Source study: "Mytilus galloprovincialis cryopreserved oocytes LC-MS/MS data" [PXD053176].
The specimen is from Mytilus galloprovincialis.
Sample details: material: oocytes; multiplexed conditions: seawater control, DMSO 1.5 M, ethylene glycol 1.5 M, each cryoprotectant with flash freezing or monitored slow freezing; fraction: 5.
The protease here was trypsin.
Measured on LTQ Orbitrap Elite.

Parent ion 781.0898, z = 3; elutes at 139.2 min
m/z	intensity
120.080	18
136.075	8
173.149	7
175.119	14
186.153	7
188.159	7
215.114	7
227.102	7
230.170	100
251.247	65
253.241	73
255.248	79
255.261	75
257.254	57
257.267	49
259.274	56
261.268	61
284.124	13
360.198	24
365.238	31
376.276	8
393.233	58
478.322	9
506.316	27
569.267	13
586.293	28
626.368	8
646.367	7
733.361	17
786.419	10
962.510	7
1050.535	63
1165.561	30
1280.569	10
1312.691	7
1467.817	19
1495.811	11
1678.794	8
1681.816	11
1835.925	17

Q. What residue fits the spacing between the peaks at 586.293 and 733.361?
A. gap=147.068; residue=phenylalanine (F); residue mass=147.068

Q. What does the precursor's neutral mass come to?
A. The neutral mass is 2340.248 Da, from (m/z − 1.00728) × 3.

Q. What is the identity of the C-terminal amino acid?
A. Arginine, R.

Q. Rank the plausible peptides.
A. [+229.1629]-YLPTK[+229.1629]DDGFIFPEGAGR (confident, 99%)

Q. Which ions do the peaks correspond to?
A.
  175.119 y1
  360.198 y4
  586.293 y6
  733.361 y7
  1050.535 y10
  1165.561 y11
  393.233 b1
  506.316 b2
  646.367 b7²⁺
  1495.811 b9
  215.114 y2-NH3
  569.267 y6-NH3
  365.238 a1
  478.322 a2
  1467.817 a9
  284.124 internal PEG
  786.419 internal PTK[+229.1629]DD
  120.080 F immonium
  136.075 Y immonium
  230.170 intact tag

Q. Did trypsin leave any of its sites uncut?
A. No cut occurred after K5, so the count is 1.

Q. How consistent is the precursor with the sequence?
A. Since the calculated m/z is 781.0913, the error works out to -1.9 ppm.